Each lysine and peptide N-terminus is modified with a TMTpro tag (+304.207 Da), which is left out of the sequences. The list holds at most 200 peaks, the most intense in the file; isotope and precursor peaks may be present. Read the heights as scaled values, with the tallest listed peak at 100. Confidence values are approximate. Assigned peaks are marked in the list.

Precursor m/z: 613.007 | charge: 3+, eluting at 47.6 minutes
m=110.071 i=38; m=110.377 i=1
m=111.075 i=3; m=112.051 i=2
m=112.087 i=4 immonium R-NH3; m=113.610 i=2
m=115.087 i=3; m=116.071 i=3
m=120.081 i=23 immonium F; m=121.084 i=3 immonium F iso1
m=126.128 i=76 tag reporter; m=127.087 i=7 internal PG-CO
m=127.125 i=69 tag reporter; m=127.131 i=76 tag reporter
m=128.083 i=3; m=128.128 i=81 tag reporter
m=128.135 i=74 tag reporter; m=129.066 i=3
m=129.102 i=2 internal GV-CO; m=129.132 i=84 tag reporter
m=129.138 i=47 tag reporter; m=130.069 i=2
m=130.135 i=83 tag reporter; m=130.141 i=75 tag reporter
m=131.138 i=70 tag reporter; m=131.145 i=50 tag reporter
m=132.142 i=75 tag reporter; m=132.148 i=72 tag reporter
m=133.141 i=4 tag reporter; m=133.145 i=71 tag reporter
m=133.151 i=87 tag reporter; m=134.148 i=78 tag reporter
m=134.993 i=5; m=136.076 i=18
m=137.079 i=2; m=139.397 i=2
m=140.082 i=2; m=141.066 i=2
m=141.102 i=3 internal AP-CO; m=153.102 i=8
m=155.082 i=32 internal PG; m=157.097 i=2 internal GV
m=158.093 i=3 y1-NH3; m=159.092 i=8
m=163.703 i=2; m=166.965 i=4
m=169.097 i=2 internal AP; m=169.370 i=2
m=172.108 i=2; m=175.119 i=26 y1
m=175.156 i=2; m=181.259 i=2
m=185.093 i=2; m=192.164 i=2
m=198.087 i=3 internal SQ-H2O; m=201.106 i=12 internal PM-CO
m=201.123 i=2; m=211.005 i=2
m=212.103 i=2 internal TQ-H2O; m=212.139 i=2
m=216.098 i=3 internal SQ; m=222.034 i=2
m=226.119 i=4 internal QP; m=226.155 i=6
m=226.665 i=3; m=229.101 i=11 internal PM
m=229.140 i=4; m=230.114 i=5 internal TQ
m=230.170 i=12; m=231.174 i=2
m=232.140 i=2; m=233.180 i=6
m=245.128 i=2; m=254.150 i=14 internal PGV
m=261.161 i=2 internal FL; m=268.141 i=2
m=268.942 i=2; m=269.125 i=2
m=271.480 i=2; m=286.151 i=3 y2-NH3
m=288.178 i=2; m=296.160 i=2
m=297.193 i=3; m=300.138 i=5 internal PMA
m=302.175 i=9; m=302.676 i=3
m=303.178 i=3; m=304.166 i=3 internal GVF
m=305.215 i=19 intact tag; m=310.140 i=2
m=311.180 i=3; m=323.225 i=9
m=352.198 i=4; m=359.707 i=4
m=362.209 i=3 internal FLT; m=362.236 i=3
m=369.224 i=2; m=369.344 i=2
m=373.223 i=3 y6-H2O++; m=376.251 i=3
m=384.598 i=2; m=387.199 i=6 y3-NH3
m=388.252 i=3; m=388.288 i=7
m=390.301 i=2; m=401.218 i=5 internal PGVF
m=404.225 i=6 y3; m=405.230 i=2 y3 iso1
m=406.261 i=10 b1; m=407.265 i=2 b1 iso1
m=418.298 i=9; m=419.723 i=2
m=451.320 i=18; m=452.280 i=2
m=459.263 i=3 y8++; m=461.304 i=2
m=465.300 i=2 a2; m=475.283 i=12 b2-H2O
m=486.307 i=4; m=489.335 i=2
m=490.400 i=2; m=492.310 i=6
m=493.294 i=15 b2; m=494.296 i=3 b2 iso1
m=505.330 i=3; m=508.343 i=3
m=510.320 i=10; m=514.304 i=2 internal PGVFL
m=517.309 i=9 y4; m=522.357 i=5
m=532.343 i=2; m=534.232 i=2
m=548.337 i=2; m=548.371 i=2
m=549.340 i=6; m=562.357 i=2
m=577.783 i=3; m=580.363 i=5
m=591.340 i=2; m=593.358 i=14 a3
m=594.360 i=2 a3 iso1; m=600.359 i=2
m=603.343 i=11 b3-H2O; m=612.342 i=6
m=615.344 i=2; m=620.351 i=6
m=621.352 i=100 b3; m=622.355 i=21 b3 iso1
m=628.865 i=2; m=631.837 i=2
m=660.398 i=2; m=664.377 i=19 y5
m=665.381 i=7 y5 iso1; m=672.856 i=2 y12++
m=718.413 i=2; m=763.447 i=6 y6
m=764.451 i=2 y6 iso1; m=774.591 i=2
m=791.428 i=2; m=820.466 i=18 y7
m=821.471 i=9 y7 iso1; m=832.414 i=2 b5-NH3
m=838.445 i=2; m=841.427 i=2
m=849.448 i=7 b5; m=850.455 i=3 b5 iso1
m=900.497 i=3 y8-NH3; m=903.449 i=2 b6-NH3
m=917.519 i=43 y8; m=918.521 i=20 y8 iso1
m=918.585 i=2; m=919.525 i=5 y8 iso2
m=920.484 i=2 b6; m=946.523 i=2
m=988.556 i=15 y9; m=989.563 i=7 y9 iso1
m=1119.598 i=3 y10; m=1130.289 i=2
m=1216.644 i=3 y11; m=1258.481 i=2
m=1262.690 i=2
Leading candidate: TSQPMAPGVFLTQR [0.99]
Modified residues: only the fixed ones
Chemical formula: C75[13C]7H134N20[15N]2O23S
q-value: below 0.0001
Source protein: Lysine-specific demethylase PHF2 (PHF2, O75151)
Protein's organism: Homo sapiens

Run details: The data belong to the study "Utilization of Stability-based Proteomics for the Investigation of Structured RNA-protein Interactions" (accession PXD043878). Species of origin: Homo sapiens. Conditions of this sample: strain: LNCaP; material: nuclear lysate. The proteins underwent trypsin digestion. The instrument in this experiment was Orbitrap Exploris 480; ions were fragmented by HCD.